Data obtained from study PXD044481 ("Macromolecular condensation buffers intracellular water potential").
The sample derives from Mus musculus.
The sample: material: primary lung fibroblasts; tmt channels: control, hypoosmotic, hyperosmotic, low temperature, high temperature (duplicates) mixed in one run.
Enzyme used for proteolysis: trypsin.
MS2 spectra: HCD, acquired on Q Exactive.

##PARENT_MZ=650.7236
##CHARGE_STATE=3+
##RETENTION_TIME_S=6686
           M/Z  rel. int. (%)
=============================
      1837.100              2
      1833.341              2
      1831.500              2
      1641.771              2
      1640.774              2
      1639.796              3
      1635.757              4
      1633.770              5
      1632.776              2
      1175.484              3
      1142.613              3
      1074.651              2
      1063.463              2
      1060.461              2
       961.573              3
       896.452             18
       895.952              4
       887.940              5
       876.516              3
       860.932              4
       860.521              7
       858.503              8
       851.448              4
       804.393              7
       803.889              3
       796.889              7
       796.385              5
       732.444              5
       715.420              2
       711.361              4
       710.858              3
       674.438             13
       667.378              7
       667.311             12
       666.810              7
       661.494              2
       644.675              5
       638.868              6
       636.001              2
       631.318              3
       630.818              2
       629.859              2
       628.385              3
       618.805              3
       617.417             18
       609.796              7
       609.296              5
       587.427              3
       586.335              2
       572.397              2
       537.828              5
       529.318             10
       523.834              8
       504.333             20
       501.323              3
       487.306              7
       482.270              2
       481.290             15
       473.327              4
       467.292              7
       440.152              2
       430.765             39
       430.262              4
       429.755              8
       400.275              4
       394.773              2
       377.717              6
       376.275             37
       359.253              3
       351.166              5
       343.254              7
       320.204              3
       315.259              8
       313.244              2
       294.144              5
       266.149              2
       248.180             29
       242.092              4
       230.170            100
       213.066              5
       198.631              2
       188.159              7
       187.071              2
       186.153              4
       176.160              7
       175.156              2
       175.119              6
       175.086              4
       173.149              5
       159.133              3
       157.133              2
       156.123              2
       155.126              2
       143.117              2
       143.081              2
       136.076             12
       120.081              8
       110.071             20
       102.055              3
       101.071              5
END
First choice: [TMT6plex]-K[TMT6plex]SADTLW[Oxidation]GIQK[TMT6plex] (prob. 0.90)
Modified residues: a TMT 6/10/11-plex tag on the N-terminus, a TMT 6/10/11-plex tag on K1, oxidation on W7 and a TMT 6/10/11-plex tag on K11; Molecular formula: C80[13C]12H151N18[15N]3O24; Monoisotopic mass: 1949.1554 Da; Mass error: -3.3 ppm; Share of listed intensity explained: 44%; Bonds covered: 8 of 10; Protein: L-lactate dehydrogenase A chain (Ldha, P06151); Location: 318-328; Precursor neutral mass: 1949.149 Da; Order not fixed by the main ion series: S2-D4
Labelled peaks: 230.170 -> intact tag; 430.765 -> b4²⁺; 376.275 -> y1; 504.333 -> y2; 617.417 -> y3; 481.290 -> b5²⁺; 674.438 -> y4; 529.318 -> b6-NH3²⁺; 667.378 -> b8²⁺; 487.306 -> y2-NH3; 860.521 -> b4; 638.868 -> b7²⁺; 101.071 -> immonium Q; 537.828 -> b6²⁺; 961.573 -> b5; 876.516 -> y5; 359.253 -> y1-NH3; 587.427 -> b1; 629.859 -> b7-H2O²⁺; 1074.651 -> b6